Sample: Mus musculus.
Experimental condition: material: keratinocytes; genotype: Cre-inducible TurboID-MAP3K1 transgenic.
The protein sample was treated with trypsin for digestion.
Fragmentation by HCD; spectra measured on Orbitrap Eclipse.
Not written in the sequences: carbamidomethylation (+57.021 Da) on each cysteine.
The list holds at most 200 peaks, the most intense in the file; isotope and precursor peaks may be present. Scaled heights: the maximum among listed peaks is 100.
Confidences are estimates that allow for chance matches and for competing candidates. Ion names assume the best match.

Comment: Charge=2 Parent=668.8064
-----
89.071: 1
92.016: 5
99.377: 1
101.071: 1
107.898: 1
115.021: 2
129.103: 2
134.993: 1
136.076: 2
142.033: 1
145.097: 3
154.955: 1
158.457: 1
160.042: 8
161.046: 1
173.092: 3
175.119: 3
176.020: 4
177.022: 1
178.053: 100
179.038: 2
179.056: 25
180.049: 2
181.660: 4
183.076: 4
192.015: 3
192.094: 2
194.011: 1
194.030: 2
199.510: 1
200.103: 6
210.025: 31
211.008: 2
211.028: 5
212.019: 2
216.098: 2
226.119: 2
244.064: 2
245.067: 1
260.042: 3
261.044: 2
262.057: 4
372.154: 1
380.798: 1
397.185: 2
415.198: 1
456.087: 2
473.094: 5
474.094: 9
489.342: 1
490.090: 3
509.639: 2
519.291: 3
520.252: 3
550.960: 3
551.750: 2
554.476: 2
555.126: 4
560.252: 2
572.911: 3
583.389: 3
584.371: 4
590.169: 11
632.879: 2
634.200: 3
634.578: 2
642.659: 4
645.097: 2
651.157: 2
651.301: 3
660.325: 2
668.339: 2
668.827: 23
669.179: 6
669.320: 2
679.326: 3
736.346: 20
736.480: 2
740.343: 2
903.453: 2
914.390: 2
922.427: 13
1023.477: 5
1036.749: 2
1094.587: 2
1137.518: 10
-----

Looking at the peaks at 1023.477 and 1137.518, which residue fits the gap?
It works out to 114.041, which fits asparagine (N) (residue mass 114.043).

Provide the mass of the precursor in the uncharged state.
Multiplying (m/z − 1.00728) by 2 gives a neutral mass of 1335.598 Da.

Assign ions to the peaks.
{"101.071": "Q immonium", "175.119": "y1", "183.076": "b2-NH3", "200.103": "b2", "397.185": "b4-H2O", "415.198": "b4", "519.291": "y5", "560.252": "y10-H2O(2+)", "679.326": "y6", "736.346": "y7", "922.427": "y8", "1023.477": "y9", "1137.518": "y10"}

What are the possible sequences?
AQNTWGCGSSLR
Posterior probability: 0.99

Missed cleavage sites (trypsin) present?
None.

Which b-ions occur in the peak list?
b2 and b4.

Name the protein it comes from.
Prelamin-A/C (Lmna, P48678), residues 516 to 527.

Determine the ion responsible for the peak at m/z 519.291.
m/z 519.291 is due to y5, that is, the last 5 residues (GSSLR), charge 1+.